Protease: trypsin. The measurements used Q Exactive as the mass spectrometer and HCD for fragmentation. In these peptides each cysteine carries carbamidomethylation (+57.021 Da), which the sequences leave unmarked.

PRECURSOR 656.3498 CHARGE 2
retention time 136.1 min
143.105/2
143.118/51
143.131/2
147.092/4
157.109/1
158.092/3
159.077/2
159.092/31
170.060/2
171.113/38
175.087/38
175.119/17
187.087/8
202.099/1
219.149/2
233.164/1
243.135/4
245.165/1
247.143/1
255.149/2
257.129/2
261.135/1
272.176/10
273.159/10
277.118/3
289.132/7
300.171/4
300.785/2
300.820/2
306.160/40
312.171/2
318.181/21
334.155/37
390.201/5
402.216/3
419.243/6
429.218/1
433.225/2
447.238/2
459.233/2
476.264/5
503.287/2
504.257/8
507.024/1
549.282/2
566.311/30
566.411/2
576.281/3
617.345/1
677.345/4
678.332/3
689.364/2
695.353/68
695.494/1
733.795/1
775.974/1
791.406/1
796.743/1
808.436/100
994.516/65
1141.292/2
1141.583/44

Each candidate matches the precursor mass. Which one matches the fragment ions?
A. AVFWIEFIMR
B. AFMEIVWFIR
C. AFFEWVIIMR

Answer: A (AVFWIEFIMR).

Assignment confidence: 99%
Peak annotations:
143.118  a2
157.109  y1-H2O
158.092  y1-NH3
159.092  imm. W
171.113  b2
175.119  y1
219.149  VF-CO internal
243.135  IE internal
247.143  VF internal
277.118  EF internal
289.132  y2-NH3
300.171  b3-H2O
306.160  y2
318.181  b3
334.155  FW internal
390.201  IEF internal
402.216  y3-NH3
419.243  y3
433.225  VFW internal
447.238  FWI internal
476.264  a4
503.287  IEFI internal
504.257  b4
549.282  y4-NH3
566.311  y4
576.281  FWIE internal
617.345  b5
677.345  y5-H2O
678.332  y5-NH3
695.353  y5
791.406  y6-NH3
808.436  y6
994.516  y7
1141.583  y8